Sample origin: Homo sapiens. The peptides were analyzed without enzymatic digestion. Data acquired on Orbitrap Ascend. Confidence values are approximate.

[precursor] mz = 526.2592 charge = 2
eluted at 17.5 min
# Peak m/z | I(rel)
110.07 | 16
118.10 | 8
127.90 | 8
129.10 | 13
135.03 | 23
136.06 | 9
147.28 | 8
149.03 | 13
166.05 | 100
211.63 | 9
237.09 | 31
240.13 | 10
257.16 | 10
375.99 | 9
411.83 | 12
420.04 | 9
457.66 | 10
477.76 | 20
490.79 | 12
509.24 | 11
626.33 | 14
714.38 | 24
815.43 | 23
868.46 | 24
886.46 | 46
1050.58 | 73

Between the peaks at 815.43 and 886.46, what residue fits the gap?
Delta = 71.03; match: alanine (A) (residue mass 71.04).

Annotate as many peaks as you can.
y1 = 166.05, y2 = 237.09, b2 = 257.16, b6 = 714.38, b7 = 815.43, b8 = 886.46, b2-NH3 = 240.13, b8-H2O = 868.46

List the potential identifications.
KQQSLETAM[Oxidation] (very strong, 99%)

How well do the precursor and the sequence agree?
Taking 526.2581 as the calculated m/z, the error equals +2.2 ppm.

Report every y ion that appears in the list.
y1 and y2.

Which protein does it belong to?
Collagen alpha-3(VI) chain (COL6A3, P12111), residues 2483 to 2491.

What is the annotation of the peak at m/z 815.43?
The peak at m/z 815.43 is b7: the first 7 residues (KQQSLET), charge 1+.